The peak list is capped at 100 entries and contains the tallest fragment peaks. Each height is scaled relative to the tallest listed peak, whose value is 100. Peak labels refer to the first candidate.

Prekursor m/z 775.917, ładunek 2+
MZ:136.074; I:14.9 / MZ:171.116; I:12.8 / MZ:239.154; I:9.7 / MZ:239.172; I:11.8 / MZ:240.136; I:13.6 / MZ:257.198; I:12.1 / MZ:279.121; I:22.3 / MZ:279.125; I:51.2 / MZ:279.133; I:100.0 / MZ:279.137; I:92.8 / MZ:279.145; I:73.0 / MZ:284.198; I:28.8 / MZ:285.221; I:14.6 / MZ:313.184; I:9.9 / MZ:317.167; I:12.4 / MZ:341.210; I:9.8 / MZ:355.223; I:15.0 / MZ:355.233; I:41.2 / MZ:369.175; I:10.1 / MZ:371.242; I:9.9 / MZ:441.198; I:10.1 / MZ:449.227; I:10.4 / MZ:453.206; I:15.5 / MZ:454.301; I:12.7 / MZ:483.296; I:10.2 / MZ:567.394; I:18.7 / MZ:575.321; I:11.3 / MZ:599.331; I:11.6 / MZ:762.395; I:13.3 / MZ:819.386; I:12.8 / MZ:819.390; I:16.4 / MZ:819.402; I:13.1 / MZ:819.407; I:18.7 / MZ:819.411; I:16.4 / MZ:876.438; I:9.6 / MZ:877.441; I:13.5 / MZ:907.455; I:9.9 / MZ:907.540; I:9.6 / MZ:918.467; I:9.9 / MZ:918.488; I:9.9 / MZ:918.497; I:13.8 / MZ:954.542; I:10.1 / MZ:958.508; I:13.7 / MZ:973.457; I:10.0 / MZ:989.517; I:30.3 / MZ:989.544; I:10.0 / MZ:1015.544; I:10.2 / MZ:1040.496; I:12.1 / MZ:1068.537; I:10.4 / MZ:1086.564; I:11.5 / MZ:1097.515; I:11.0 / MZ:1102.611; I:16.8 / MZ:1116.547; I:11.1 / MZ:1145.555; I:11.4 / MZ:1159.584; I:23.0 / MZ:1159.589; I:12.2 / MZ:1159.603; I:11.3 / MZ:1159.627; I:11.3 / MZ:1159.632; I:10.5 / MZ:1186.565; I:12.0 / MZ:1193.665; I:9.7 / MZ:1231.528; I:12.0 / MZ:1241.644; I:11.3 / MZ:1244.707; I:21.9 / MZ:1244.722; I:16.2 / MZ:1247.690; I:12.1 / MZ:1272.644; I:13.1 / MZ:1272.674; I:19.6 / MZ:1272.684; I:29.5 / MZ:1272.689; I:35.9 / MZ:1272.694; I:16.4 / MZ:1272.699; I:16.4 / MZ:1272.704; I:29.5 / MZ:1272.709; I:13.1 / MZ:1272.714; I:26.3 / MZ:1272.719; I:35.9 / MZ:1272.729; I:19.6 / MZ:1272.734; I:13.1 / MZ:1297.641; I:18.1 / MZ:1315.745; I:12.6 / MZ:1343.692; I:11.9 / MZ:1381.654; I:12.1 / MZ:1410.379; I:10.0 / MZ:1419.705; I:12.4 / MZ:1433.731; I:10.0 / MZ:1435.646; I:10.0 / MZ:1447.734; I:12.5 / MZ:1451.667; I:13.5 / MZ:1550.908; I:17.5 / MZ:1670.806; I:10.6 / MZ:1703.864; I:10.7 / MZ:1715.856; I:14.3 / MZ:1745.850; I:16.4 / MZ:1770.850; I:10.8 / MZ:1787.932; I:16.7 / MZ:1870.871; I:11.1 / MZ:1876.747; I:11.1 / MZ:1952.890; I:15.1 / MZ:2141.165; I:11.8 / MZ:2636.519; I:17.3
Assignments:
y2 +PY	279.13
y4 +GI	449.23
y8	877.44
y9 +Y	1040.50
y10 +G	1097.52
b2 +AV	171.12
b3 +L	284.20
b4 +A	355.23
b5 +V	454.30
b11	1102.61
b12 +G	1159.60
b13 +I	1272.69
a13	1244.71
imm. Y	136.07
Match: AVLAVGYGEKNGIPY (99%)
PTMs: none; Molecular formula: C72H111N17O21; Calculated monoisotopic mass: 1549.8140 Da; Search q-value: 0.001; From protein: Pro-cathepsin H (CTSH, P09668); Taxon: Homo sapiens; Stretches of unproven order: A1-V2, G8-N11, P14-Y15

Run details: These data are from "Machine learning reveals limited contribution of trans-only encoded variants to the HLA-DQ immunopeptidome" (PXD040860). The sample is from Homo sapiens. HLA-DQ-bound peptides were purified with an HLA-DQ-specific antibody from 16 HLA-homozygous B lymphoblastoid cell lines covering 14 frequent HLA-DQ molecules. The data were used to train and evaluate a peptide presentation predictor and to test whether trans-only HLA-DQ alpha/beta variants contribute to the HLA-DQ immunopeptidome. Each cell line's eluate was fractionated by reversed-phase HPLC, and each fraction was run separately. Recorded for this sample: run type: fraction series; strain: IHW09100; material: HLA-homozygous B lymphoblastoid cells; medium: RPMI with 15% fetal bovine serum and sodium pyruvate; extract: HLA-DQ-bound peptides (SPVL3 antibody affinity eluate); fraction: RP-HPLC fraction 22. Protease: none. Instrument used: TripleTOF 5600.